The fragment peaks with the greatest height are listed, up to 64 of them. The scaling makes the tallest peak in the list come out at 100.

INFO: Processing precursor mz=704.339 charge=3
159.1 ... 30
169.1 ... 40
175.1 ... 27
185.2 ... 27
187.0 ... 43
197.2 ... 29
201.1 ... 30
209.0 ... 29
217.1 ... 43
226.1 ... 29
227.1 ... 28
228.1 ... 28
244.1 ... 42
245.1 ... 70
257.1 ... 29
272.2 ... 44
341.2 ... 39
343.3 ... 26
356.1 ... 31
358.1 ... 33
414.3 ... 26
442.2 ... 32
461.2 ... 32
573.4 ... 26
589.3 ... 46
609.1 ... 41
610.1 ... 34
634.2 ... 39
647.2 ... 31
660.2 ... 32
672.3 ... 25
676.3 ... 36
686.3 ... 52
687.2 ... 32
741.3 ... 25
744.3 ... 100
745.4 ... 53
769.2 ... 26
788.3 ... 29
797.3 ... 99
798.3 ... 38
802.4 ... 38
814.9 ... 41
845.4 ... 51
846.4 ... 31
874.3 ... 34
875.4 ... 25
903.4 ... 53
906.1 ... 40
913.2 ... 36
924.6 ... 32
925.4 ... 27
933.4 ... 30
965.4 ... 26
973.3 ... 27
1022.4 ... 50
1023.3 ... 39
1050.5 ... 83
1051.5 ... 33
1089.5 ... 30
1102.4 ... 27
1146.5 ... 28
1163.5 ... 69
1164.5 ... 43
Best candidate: AHFYDYPAGPFTPWTNVK (0.99)
Mods: none
Calculated monoisotopic mass: 2109.9949 Da
Share of listed intensity explained: 35%
Bond coverage: 12 of 17
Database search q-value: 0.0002
Protein: Isoform 6 of Titin (TTN, Q8WZ42-6)
Position in protein: 4284-4301
Taxon: Homo sapiens
Order not shown by the fragments: A1-H2, Y4-D5, P10-F11, T15-N16, V17-K18
Interpreted peaks: 461.2 [y4]; 647.2 [y5]; 744.3 [y6]; 845.4 [y7]; 1089.5 [y9]; 1146.5 [y10]; 609.1 [y11²⁺]; 209.0 [b2]; 356.1 [b3]; 634.2 [b5]; 797.3 [b6]; 965.4 [b8]; 1022.4 [b9]; 933.4 [b16²⁺]; 769.2 [a6]; 788.3 [y14-NH3²⁺ or y14-H2O²⁺]; 159.1 [imm(W)]; 745.4 [y6+i]; 798.3 [b6+i]; 846.4 [y7+i]; 1023.3 [b9+i]

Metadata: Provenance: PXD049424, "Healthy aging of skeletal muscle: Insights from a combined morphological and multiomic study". The sample was prepared from Homo sapiens. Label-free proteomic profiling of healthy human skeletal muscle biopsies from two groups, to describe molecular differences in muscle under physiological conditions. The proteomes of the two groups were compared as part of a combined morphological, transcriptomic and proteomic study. Digest: trypsin. Note that the data were acquired on Orbitrap Fusion Lumos with HCD fragmentation. Fragment tolerance: 0.5 m/z.